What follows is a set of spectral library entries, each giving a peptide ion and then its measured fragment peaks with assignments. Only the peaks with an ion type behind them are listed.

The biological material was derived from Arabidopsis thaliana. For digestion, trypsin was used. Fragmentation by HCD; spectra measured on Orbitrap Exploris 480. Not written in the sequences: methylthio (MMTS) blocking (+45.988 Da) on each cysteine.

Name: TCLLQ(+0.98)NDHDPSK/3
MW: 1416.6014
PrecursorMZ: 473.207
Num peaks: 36
129.10 215 y1-H2O
130.09 178 y1-NH3
147.11 287 y1
185.09 46 int(PS)
199.18 466 int(LL-CO)
215.14 120 int(LQ(+0.98)-CO)
216.14 51 y2-H2O
223.06 999 a2
227.18 148 int(LL)
234.15 215 y2
235.09 350 int(CL-CO)
243.14 105 int(LQ(+0.98))
251.05 439 b2
253.09 117 int(DH)
263.09 180 int(CL)
313.19 76 y3-H2O
331.20 936 y3
364.14 36 b3
368.12 50 int(DHD)
406.68 70 y7++
446.22 84 y4
462.20 181 y8-H2O++
471.20 134 y8++
482.16 229 int(NDHD)
518.74 52 y9-H2O++
527.74 327 y9++
575.28 34 y10-H2O++
583.28 169 y5
584.29 221 y10++
658.79 45 y11++
698.31 84 y6
794.35 37 y7-H2O
812.36 293 y7
923.39 190 y8-H2O
941.40 422 y8
1054.48 185 y9
How sure: 0.99

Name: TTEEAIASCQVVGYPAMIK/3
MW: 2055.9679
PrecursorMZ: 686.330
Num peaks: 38
129.10 137 y1-H2O
130.09 225 y1-NH3
136.08 625 imm. Y
147.11 255 y1
157.10 81 int(VG)
169.10 135 int(PA)
175.11 110 a2
185.09 146 b2-H2O
200.14 75 int(QV-CO)
203.10 149 b2
228.14 113 int(QV)
237.04 77 int(SC)
260.20 99 y2
278.06 180 int(CQ)
300.14 272 int(PAM)
314.14 86 b3-H2O
314.17 77 int(EAI)
330.13 113 int(EEA)
365.10 109 int(SCQ)
389.18 87 int(GYPA)
391.24 125 y3
413.22 95 int(PAMI)
436.13 84 int(ASCQ)
461.19 79 b4
514.21 109 b5-H2O
532.23 280 b5
559.33 797 y5
627.30 119 b6-H2O
645.31 227 b6
698.34 72 b7-H2O
716.35 145 b7
722.40 170 y6
779.41 999 y7
785.37 147 b8-H2O
803.38 89 b8
878.48 716 y8
977.56 189 y9
1080.44 69 b10
How sure: 0.99

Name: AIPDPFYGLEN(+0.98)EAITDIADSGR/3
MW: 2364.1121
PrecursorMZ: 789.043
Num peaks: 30
120.08 192 imm. F
136.08 174 imm. Y
143.12 114 int(GL-CO)
157.13 418 a2
171.11 137 int(GL)
175.12 98 y1
185.13 163 b2
213.09 188 int(PD)
217.08 134 int(TD)
217.13 90 int(PF-CO)
245.08 147 int(EN(+0.98))
245.13 101 int(PF)
300.16 93 int(GLE)
319.17 303 y3
330.17 88 int(ITD)
401.20 106 int(AITD)
408.19 89 int(PFY)
434.20 183 y4
457.21 122 int(PDPF)
465.21 100 int(PFYG)
505.24 450 y5
618.32 421 y6
620.27 112 int(PDPFY)
733.35 461 y7
834.40 999 y8
947.48 293 y9
1018.52 186 y10
1262.59 172 y12
1347.61 85 b12
1418.65 155 b13
How sure: 0.95

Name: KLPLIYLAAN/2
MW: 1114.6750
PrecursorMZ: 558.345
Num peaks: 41
133.06 999 y1
136.08 144 imm. Y
143.08 48 int(AA)
157.13 17 int(LA-CO)
183.15 43 int(LP-CO)
185.13 37 int(LA)
187.07 211 y2-NH3
204.10 316 y2
211.14 180 int(LP)
214.19 17 a2
242.19 51 b2
249.16 47 int(IY-CO)
256.17 27 int(LAA)
275.14 66 y3
277.16 104 int(IY)
324.23 263 int(LPL)
348.19 103 int(YLA)
364.74 29 b6++
388.22 24 y4
390.24 24 int(LIY)
419.23 57 int(YLAA)
424.33 20 a4
437.31 28 int(LPLI)
452.32 29 b4
461.28 25 int(IYLA)
487.29 192 int(PLIY)
537.41 65 a5
548.38 35 b5-NH3
551.28 24 y5
565.41 120 b5
600.38 134 int(PLIYL)
671.41 100 int(PLIYLA)
700.48 44 a6
711.45 31 b6-NH3
728.47 273 b6
813.56 45 a7
841.56 138 b7
884.60 48 a8
912.59 126 b8
955.64 18 a9
983.63 44 b9
How sure: 0.99